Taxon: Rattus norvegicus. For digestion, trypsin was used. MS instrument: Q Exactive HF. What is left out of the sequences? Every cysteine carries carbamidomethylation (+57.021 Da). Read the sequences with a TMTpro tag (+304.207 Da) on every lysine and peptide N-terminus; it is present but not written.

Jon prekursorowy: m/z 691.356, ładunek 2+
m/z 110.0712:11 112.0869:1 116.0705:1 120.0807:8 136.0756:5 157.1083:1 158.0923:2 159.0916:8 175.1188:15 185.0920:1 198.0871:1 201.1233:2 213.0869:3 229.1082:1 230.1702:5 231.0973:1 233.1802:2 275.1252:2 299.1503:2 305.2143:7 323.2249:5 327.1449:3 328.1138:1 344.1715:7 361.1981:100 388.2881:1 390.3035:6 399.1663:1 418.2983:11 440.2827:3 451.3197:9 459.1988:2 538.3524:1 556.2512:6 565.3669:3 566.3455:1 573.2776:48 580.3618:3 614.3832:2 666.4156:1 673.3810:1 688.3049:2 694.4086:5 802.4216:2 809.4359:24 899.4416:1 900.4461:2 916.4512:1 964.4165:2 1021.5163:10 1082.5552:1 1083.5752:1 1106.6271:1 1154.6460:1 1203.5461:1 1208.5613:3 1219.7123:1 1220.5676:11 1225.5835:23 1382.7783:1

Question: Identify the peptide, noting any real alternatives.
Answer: IFEDPDWR
Match probability: 99%
Alternatives: n/a

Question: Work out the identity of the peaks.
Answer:
112.0869 imm. R-NH3
120.0807 imm. F
157.1083 y1-H2O
158.0923 y1-NH3
159.0916 imm. W
175.1188 y1
185.0920 internal DP-CO
213.0869 internal DP
305.2143 whole tag
328.1138 internal DPD
344.1715 y2-NH3
361.1981 y2
390.3035 a1
399.1663 internal PDW
418.2983 b1
459.1988 y3-NH3
556.2512 y4-NH3
565.3669 b2
573.2776 y4
666.4156 a3
688.3049 y5
694.4086 b3
809.4359 b4
964.4165 y7
1021.5163 b6

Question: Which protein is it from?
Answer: HID1 domain containing (Hid1, D4A0C3), residues 108 to 115; the same sequence is also encoded elsewhere (other genes: 1).

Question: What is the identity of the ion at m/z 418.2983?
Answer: It is b1 at m/z 418.2983: the first residue (I), charge 1+.

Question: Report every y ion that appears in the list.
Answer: y1, y2, y4, y5 and y7.